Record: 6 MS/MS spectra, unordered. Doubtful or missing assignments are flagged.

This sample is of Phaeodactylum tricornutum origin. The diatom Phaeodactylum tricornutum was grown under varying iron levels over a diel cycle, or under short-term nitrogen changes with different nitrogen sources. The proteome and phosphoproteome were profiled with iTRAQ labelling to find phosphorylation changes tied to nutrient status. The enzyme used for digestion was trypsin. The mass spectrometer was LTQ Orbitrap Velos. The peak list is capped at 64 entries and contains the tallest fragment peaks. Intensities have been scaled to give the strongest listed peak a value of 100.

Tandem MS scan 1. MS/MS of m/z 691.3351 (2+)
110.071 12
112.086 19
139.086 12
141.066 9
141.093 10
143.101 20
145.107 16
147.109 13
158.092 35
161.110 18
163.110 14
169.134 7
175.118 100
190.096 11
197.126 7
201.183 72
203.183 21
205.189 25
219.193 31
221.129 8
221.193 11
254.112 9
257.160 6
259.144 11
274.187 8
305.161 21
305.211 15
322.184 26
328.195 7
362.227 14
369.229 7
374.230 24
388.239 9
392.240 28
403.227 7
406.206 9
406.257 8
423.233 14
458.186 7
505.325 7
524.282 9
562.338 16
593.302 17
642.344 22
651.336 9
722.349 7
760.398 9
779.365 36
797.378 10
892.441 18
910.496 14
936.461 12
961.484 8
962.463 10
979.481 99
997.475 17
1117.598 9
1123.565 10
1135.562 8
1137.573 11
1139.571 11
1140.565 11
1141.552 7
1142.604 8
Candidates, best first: {"(itraq8)-SLGES(ph)TTFR": "95%"}
Monoisotopic mass: 1380.6593 Da; Precursor mass error: -2.7 ppm; Share of listed intensity explained: 37%; Observed mass: 1380.656 Da
Peaks accounted for:
175.12: y1
322.18: y2
423.23: y3
524.28: y4
392.24: b1
505.33: b2
562.34: b3
158.09: y1-NH3
305.16: y2-NH3
406.21: y3-NH3
593.30: y5-H3PO4
722.35: y6-H3PO4
779.37: y7-H3PO4
892.44: y8-H3PO4
760.40: b5-H3PO4
642.34: precursor-H3PO4++
112.09: imm R-NH3
305.21: tag ion

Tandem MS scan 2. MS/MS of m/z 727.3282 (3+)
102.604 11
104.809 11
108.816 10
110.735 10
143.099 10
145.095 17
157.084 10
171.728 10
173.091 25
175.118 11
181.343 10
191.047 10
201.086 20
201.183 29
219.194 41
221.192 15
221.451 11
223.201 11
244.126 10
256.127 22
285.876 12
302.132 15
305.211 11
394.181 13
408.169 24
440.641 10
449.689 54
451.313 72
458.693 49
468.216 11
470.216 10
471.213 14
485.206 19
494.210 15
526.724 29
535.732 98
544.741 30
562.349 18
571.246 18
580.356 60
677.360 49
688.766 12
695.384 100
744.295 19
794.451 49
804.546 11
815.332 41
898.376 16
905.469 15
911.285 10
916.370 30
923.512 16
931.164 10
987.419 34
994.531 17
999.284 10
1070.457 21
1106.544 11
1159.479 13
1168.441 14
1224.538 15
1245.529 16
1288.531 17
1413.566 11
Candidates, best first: {"(ac)-S(ph)AERM(ox)EATATAEVDEK(itraq8)": "99%"}
Monoisotopic mass: 2178.9659 Da; Precursor mass error: -1.4 ppm; Share of listed intensity explained: 47%; Observed mass: 2178.963 Da
Peaks accounted for:
451.31: y1
580.36: y2
695.38: y3
794.45: y4
994.53: y6
562.35: y2-H2O
468.22: b4-H3PO4
744.30: b6-H3PO4
815.33: b7-H3PO4
408.17: b7-H3PO4++
916.37: b8-H3PO4
458.69: b8-H3PO4++
987.42: b9-H3PO4
494.21: b9-H3PO4++
544.74: b10-H3PO4++
1288.53: b12-H3PO4
145.10: int. AT-CO
173.09: int. AT
201.09: int. AE
244.13: int. ATA
302.13: int. EAT
305.21: tag ion

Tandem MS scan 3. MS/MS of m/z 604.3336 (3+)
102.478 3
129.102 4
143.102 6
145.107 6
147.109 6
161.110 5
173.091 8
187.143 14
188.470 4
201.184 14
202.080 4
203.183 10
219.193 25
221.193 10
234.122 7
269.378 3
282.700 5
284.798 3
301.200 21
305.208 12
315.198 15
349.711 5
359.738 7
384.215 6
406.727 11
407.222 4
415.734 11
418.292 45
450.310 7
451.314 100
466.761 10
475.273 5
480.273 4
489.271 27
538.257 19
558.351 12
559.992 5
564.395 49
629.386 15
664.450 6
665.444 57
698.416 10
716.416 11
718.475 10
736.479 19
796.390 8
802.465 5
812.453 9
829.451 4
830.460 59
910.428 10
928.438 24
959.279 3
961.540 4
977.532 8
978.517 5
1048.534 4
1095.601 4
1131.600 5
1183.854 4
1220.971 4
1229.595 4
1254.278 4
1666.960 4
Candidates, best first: {"(itraq8)-IAS(ph)ASNFATLK(itraq8)": "99%"}
Monoisotopic mass: 1809.9851 Da; Precursor mass error: -3.4 ppm; Share of listed intensity explained: 57%; Observed mass: 1809.979 Da
Peaks accounted for:
451.31: y1
564.40: y2
282.70: y2++
665.44: y3
736.48: y4
418.29: b1
928.44: b6
718.48: y4-H2O
359.74: y4-H2O++
558.35: b3-H3PO4
629.39: b4-H3PO4
716.42: b5-H3PO4
796.39: b5-H2O
830.46: b6-H3PO4
910.43: b6-H2O
977.53: b7-H3PO4
173.09: int. AT
202.08: int. SN
305.21: tag ion

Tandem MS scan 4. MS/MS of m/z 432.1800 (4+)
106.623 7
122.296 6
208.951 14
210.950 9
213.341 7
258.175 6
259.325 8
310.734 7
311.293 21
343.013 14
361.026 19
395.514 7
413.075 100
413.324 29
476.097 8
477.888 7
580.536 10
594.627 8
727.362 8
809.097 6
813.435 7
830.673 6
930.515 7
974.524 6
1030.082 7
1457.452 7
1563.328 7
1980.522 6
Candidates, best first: no reliable match
Observed mass: 1724.691 Da

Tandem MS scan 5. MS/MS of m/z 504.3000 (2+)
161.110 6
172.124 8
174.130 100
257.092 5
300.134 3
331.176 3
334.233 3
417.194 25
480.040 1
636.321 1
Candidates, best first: unknown
Observed mass: 1006.585 Da

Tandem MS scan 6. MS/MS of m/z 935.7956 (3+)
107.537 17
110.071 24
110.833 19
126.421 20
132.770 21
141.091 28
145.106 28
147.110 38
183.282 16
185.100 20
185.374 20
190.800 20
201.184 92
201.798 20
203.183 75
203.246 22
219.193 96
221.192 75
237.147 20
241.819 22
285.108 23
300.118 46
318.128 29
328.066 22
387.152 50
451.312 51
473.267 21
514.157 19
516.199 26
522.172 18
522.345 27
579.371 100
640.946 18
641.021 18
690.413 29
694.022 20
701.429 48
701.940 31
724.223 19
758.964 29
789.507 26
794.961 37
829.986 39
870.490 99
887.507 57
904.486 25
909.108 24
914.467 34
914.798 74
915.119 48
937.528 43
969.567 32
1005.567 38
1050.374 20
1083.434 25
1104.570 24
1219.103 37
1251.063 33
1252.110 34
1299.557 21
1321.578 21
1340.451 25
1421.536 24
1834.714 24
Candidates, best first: unidentified
Observed mass: 2804.365 Da